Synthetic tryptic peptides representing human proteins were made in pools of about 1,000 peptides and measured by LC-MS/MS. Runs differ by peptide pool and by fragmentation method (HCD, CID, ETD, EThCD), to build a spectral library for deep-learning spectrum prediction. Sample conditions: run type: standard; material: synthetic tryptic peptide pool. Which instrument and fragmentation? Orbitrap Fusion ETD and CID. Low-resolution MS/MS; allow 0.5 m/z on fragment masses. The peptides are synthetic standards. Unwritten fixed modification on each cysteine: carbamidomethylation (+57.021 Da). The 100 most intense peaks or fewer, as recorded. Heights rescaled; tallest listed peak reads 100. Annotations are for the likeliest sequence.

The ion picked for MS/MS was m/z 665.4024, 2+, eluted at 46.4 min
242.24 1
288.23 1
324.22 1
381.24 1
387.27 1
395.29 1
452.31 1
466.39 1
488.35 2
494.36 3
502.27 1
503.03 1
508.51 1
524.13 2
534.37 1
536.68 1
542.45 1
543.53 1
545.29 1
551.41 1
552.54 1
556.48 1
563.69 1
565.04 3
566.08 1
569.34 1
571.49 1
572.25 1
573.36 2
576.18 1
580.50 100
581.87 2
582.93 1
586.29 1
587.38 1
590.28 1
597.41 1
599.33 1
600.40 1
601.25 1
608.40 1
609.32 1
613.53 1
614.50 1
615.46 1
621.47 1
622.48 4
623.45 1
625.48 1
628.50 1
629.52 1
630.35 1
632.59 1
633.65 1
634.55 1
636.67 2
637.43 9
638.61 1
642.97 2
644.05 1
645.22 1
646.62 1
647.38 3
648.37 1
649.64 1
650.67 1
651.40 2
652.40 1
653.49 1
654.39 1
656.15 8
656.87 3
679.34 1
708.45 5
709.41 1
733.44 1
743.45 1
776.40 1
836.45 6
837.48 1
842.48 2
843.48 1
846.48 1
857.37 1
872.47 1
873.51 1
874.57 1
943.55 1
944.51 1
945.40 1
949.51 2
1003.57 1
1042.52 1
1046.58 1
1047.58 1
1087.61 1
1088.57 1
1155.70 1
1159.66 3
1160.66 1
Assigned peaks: y10²⁺ 580.50, y7 836.45, y6 708.45, b6 622.48, b5 494.36, y10 1159.66, y8 949.51, b6 M+1 623.45, y7 M+1 837.48, y6 M+1 709.41, y10 M+1 1160.66
First choice: AVPLIQGYTVLR
Probability: 0.99
Molecular formula: C62H104N16O16; Monoisotopic mass: 1328.7816 Da; Share of listed intensity explained: 57%; Bonds covered: 4 of 11; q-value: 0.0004; Order taken from the database: A1-V2, P3-L4, G7-R12